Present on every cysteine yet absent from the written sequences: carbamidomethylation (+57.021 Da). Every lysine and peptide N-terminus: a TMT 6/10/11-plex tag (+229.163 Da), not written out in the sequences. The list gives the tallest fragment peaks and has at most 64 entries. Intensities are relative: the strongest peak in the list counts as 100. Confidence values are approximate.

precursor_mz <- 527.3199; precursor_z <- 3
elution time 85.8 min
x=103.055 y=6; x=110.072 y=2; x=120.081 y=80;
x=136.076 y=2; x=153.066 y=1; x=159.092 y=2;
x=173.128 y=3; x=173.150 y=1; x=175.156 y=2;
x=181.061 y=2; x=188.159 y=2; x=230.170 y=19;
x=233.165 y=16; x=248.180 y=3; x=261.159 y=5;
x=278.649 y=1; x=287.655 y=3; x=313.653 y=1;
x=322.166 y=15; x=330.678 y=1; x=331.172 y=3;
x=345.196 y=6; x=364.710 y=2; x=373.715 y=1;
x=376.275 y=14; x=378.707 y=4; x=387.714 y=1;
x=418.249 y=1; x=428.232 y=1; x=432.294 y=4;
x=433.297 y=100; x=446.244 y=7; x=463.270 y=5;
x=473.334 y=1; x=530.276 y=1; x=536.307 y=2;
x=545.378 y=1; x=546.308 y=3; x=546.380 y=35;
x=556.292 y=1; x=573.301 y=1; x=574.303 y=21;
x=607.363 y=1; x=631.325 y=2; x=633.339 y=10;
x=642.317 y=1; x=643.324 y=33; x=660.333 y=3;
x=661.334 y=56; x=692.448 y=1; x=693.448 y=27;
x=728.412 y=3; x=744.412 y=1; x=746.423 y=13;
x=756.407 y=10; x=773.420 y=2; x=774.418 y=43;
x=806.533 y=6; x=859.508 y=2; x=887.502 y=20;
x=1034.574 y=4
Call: DTQSIIFLGK
How sure: secure, 99%
Modified residues: only the fixed ones
Calculated monoisotopic mass: 1578.9387 Da
Precursor error: -0.5 ppm
Share of listed intensity explained: 86%
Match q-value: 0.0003
Labelled peaks:
  376.275 y1
  433.297 y2
  546.380 y3
  693.448 y4
  806.533 y5
  345.196 b1
  446.244 b2
  574.303 b3
  661.334 b4
  774.418 b5
  887.502 b6
  1034.574 b7
  428.232 b2-18
  556.292 b3-18
  643.324 b4-18
  756.407 b5-18
  418.249 a2
  546.308 a3
  633.339 a4
  746.423 a5
  859.508 a6
  233.165 internal IF-28
  261.159 internal IF
  120.081 imm. F
  230.170 tag ion

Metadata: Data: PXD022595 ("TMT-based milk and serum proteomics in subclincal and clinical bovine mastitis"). Species sampled: Bos taurus. Sample details: material: serum. The peptides come from proteins digested with trypsin. Mass spectrometer: Q Exactive.